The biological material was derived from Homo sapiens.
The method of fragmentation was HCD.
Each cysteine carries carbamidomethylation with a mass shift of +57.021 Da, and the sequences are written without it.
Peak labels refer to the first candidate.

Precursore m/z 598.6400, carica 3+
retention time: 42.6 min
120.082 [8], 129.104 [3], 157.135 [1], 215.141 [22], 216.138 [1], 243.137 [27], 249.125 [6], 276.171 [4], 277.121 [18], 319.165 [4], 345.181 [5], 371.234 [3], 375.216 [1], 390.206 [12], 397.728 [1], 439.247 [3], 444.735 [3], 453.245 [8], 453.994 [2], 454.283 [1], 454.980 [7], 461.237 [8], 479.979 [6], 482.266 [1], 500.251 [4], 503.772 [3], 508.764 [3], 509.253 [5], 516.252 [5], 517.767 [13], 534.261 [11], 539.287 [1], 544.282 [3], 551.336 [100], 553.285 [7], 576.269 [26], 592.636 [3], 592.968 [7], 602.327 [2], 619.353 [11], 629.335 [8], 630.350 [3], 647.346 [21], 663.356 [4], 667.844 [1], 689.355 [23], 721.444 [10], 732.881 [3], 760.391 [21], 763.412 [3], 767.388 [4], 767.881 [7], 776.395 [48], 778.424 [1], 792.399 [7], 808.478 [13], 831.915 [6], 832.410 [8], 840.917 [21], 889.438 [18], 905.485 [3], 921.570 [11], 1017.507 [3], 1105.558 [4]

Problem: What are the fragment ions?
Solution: 120.082 [immonium F], 129.104 [y1-H2O], 215.141 [a2], 216.138 [internal SK], 243.137 [b2], 319.165 [y3], 345.181 [y7++], 390.206 [y4], 444.735 [b8-NH3++], 453.245 [b8++], 461.237 [y5], 500.251 [y10-H2O++], 508.764 [b9-H2O++], 509.253 [y10++], 517.767 [b9++], 544.282 [b10-H2O++], 553.285 [b10++], 576.269 [y6], 592.636 [p-H2O+++], 592.968 [p-NH3+++], 630.350 [b6], 689.355 [y7], 732.881 [y14++], 760.391 [y8], 767.388 [y15-H2O++], 767.881 [y15-NH3++], 776.395 [y15++], 831.915 [y16-H2O++], 832.410 [y16-NH3++], 840.917 [y16++], 889.438 [y9], 905.485 [b8], 1017.507 [b9-NH3], 1105.558 [b10]

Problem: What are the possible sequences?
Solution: IESKTAFQEALDAAGDK
Chance of being right: 99%

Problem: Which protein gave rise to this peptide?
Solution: Thioredoxin (TXN, P10599), residues 5 to 21.

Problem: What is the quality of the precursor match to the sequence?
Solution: Referenced to the computed m/z of 598.6354, the error is +7.7 ppm.

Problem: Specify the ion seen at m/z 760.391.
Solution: m/z 760.391 is due to y8, that is, the last 8 residues (ALDAAGDK), charge 1+.